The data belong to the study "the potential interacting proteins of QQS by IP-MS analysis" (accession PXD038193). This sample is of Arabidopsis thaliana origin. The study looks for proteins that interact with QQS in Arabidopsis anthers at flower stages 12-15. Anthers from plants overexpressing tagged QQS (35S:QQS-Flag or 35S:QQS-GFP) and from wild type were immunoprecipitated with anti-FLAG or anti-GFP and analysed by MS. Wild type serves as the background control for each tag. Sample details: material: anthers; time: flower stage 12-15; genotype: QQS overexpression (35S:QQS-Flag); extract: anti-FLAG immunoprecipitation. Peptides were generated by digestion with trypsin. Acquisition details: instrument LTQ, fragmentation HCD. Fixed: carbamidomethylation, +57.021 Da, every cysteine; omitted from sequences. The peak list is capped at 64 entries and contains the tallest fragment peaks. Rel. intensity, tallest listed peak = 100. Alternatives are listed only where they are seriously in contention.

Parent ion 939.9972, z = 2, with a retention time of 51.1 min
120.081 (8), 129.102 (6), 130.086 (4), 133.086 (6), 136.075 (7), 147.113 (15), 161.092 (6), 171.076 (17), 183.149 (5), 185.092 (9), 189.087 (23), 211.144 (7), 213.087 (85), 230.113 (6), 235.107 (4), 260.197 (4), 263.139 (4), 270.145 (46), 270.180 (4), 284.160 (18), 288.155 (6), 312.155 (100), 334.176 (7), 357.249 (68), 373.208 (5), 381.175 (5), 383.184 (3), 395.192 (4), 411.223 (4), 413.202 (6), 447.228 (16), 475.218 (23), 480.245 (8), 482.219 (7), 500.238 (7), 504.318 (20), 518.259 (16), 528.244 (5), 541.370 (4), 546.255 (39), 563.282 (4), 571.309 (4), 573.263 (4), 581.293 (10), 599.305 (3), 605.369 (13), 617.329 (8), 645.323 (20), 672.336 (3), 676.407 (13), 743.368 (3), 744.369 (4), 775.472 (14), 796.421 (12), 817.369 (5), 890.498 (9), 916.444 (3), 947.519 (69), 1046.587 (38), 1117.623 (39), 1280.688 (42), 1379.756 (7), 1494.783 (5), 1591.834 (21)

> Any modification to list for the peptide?
No, none to report.

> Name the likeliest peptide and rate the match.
{"TSVPDVYAVGDVATFPLK": 0.99}

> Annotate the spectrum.
147.11 is y1+ | 260.20 is y2+ | 357.25 is y3+ | 504.32 is y4+ | 605.37 is y5+ | 676.41 is y6+ | 775.47 is y7+ | 890.50 is y8+ | 947.52 is y9+ | 1046.59 is y10+ | 1117.62 is y11+ | 1280.69 is y12+ | 1379.76 is y13+ | 1494.78 is y14+ | 1591.83 is y15+ | 796.42 is y15++ | 189.09 is b2+ | 288.16 is b3+ | 500.24 is b5+ | 599.31 is b6+ | 129.10 is y1-H2O+ | 130.09 is y1-NH3+ | 171.08 is b2-H2O+ | 270.15 is b3-H2O+ | 581.29 is b6-H2O+ | 161.09 is a2+ | 571.31 is a6+ | 183.15 is internal PL-CO | 185.09 is internal PD-CO | 211.14 is internal PL | 213.09 is internal PD | 235.11 is internal YA | 263.14 is internal VY | 284.16 is internal SVP | 312.16 is internal VPD | 334.18 is internal VYA | 411.22 is internal VPDV | 475.22 is internal PDVY | 546.26 is internal PDVYA | 645.32 is internal PDVYAV | 120.08 is immonium F | 136.08 is immonium Y

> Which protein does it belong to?
Monodehydroascorbate reductase 1, peroxisomal (MDAR1, Q9LFA3), residues 287 to 304.